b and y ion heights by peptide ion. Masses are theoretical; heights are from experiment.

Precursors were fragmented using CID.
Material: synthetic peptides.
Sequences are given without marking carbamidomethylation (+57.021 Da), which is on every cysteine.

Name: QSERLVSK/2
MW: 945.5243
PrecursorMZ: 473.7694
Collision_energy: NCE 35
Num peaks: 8
216.098 40 b2
234.145 80 y2
400.717 60 b7++
446.297 40 y4
602.398 40 y5
713.394 100 b6
800.426 60 b7
818.473 40 y7

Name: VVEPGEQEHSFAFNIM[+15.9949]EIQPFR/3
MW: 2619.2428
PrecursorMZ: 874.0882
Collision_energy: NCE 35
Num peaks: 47
274.153 1 y4++
328.187 4 b3
330.695 2 y5++
395.216 3 y6++
419.240 25 y3
425.239 3 b4
468.734 3 y7++
482.261 3 b5
503.235 4 b9++
525.276 3 y8++
546.751 3 b10++
547.299 19 y4
582.298 5 y9++
611.304 5 b6
620.286 3 b11++
655.832 5 y10++
660.383 8 y5
691.350 4 y11++
729.338 15 b13++
739.362 10 b7
764.884 35 y12++
786.360 15 b14++
789.425 25 y6
808.401 40 y13++
842.902 28 b15++
916.420 6 b16++
936.461 27 y7
941.451 4 y15++
980.941 7 b17++
1005.464 6 b9
1037.483 24 b18++
1049.545 6 y8
1070.002 5 y17++
1092.496 7 b10
1098.513 7 y18++
1101.512 64 b19++
1147.039 100 y19++
1163.588 7 y9
1211.560 24 y20++
1223.573 11 b21++
1239.564 2 b11
1261.094 3 y21++
1310.656 8 y10
1381.693 3 y11
1457.670 3 b13
1528.762 1 y12
1571.713 3 b14

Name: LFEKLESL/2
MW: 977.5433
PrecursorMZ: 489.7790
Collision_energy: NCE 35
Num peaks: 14
219.134 11 y2
261.160 33 b2
348.177 2 y3
390.202 5 b3
424.232 8 b7++
433.237 7 y7++
461.261 3 y4
518.297 2 b4
589.356 12 y5
631.381 3 b5
718.398 100 y6
760.424 20 b6
847.456 11 b7
865.467 12 y7

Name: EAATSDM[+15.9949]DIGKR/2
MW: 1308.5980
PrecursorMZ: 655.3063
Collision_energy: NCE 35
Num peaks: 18
360.235 39 y3
368.195 11 y6++
373.172 6 b4
469.224 17 y8++
473.319 83 y4
519.748 78 y9++
555.266 100 y10++
575.231 22 b6
588.346 11 y5
590.785 39 y11++
735.382 72 y6
837.293 22 b8
850.409 22 y7
937.441 61 y8
950.377 11 b9
1038.488 28 y9
1109.526 6 y10
1135.494 6 b11